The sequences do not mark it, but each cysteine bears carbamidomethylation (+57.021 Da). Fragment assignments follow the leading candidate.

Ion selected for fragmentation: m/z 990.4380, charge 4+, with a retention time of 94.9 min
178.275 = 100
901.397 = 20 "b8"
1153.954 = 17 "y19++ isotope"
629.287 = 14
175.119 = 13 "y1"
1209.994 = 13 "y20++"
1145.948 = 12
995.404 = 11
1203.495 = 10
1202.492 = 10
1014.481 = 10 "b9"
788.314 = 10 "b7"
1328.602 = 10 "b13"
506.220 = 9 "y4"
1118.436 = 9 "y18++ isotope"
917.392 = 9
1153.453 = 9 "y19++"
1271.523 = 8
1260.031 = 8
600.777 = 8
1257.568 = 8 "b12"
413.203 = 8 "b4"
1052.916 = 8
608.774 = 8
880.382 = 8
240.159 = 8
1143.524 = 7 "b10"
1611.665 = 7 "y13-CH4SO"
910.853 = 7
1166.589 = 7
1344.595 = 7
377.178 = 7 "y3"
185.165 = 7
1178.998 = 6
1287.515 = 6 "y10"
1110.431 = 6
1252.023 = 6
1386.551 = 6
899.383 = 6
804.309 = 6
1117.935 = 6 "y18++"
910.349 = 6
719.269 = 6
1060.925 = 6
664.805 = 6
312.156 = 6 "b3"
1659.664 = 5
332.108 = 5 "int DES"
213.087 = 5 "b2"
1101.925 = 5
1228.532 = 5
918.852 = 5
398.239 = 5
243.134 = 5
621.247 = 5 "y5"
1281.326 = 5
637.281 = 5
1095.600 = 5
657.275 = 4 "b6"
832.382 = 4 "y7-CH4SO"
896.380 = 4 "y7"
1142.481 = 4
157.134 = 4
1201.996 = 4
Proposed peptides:
- DPVTDEMILEGGALVLADNGICCIDEFDKM(ox)DESDR [0.90]
- DPVTDEM(ox)ILEGGALVLADNGICCIDEFDKMDESDR [0.05]
Too few site-determining ions to place the modification firmly.
Mods: oxidation on M30 | Elemental formula: C163H260N42O64S4 | Theoretical neutral mass: 3957.7264 Da | Precursor error: -0.9 ppm | Explained intensity: 36% | Bonds covered: 19 of 34 | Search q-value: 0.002 | Precursor neutral mass: 3957.723 Da | Stretches of unproven order: D1-P2, D5-E6, L14-V15, D18-D25, E26-D28, K29-M30, S33-D34

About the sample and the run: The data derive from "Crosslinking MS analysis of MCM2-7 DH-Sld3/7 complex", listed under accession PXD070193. The sample originates from Saccharomyces cerevisiae. Sample details: run type: fraction series; material: purified MCM2-7 double hexamer-Sld3/Sld7 protein complex; treatment: BS3 crosslinking; dose: 5 mM BS3; extract: tryptic peptides, size exclusion enriched crosslinked peptides; fraction: SEC fraction 5. Enzyme: trypsin. Data were collected on Orbitrap Fusion Lumos.